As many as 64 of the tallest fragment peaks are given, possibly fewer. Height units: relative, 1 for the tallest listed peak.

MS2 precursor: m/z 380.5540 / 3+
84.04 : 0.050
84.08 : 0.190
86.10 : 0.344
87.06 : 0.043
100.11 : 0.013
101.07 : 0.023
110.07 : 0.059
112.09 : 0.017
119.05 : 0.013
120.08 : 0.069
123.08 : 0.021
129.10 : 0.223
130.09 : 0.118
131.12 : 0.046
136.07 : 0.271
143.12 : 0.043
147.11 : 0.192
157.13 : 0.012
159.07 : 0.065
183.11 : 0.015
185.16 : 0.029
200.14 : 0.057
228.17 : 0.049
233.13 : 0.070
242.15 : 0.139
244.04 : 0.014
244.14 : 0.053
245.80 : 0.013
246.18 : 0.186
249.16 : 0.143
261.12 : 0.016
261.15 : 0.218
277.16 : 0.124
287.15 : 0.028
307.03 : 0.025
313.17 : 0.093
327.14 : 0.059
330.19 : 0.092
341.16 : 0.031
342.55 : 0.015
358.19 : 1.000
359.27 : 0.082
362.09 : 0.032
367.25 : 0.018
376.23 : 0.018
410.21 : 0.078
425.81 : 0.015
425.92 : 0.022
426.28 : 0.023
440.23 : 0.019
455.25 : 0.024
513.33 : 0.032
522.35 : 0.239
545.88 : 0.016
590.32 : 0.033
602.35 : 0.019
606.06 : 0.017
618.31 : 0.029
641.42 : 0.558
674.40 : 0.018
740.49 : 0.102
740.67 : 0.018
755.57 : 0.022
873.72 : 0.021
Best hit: RSNPYYIVK
Chance of being right: 0.99
PTMs: none; Elemental formula: C53H82N14O14; Theoretical neutral mass: 1138.6135 Da; Mass error: +23.4 ppm; Share of listed intensity explained: 64%; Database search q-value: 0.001; Protein's organism: Homo sapiens
Ions assigned: 84.08 [immonium K-NH3], 86.10 [immonium L/I], 87.06 [immonium N], 112.09 [immonium R-NH3], 129.10 [y1-H2O], 130.09 [y1-NH3], 136.07 [immonium Y], 147.11 [y1], 228.17 [y2-H2O], 233.13 [PY-CO internal], 244.14 [b2], 246.18 [y2], 249.16 [YI-CO internal], 261.12 [PY internal], 277.16 [YI internal], 327.14 [YY internal], 330.19 [a3], 341.16 [b3-NH3], 358.19 [b3], 359.27 [y3], 376.23 [YIV internal], 440.23 [y7-NH3++], 455.25 [b4], 522.35 [y4], 590.32 [a5], 618.31 [b5]

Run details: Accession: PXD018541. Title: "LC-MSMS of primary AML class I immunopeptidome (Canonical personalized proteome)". The analysed material came from Homo sapiens. The sample: material: leukemic blasts; clinical group: acute myeloid leukemia; extract: MHC class I peptides. No protease step here; the peptides were measured undigested. Instrument: Q Exactive HF.